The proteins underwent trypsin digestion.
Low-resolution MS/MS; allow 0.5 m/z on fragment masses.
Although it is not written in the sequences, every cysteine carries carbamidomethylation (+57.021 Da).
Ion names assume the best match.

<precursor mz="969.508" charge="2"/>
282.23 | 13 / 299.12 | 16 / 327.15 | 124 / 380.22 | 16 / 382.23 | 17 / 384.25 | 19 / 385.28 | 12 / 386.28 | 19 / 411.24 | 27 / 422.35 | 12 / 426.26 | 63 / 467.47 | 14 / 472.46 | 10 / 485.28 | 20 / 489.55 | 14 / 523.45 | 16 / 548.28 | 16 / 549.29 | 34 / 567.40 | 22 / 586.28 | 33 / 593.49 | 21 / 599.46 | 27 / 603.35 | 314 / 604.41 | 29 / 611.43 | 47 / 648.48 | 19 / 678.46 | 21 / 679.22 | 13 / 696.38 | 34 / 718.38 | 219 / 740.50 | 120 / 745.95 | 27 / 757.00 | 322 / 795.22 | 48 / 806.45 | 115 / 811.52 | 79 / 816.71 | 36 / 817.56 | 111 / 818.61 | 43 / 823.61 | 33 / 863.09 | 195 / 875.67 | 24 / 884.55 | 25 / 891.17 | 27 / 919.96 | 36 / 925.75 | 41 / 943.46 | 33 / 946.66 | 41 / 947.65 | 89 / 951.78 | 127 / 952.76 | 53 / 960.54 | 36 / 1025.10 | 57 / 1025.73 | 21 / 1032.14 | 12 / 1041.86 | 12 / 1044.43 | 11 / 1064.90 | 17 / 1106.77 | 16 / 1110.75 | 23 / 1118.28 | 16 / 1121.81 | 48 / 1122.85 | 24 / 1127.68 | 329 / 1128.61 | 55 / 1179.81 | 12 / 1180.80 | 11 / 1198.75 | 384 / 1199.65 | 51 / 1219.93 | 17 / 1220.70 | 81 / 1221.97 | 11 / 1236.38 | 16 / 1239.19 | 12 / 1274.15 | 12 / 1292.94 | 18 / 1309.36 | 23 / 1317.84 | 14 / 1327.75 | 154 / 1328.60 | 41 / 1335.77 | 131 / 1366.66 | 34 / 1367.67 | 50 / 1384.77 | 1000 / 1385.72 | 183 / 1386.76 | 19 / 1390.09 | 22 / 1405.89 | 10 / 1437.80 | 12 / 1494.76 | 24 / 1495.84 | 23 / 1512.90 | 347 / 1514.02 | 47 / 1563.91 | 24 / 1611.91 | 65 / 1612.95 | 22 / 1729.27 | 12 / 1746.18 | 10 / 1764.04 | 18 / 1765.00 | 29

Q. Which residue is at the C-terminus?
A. R, that is, arginine.

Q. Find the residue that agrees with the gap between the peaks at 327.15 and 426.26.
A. Peak-to-peak difference 99.11; matches valine (V), residue mass 99.07.

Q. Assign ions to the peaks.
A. 603.35 y5; 718.38 y6 +D; 817.56 y7 +V; 1127.68 y9 +YF; 1198.75 y10 +A; 1327.75 y11 +E; 1384.77 y12 +G; 1512.90 y13 +K; 757.00 y13 2+; 1611.91 y14 +V; 806.45 y14 2+; 863.09 y15 2+ +I; 919.96 y16 2+ +N; 327.15 b3 +VNI; 426.26 b4 +V; 611.43 b6 +KG; 740.50 b7 +E; 811.52 b8 +A; 1121.81 b10 +YF; 1220.70 b11 +V; 1335.77 b12 +D; 1563.91 b14 +NN; 586.28 y5-NH3; 947.65 y8-NH3; 1366.66 y12-H2O; 1367.67 y12-NH3; 1494.76 y13-H2O; 593.49 b6-H2O; 960.54 p-H2O 2+; 604.41 y5 iso1; 818.61 y7 iso1; 1122.85 b10 iso1; 1128.61 y9 iso1; 1199.65 y10 iso1; 1328.60 y11 iso1; 1385.72 y12 iso1; 1514.02 y13 iso1; 1612.95 y14 iso1

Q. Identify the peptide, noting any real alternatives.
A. VNIVKGEAYFVDNNSLR (near certain, 99%)

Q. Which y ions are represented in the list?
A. y5, y6, y7, y9, y10, y11, y12, y13, y14, y15 and y16.

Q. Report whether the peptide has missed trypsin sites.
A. Missed sites: 1, after K5.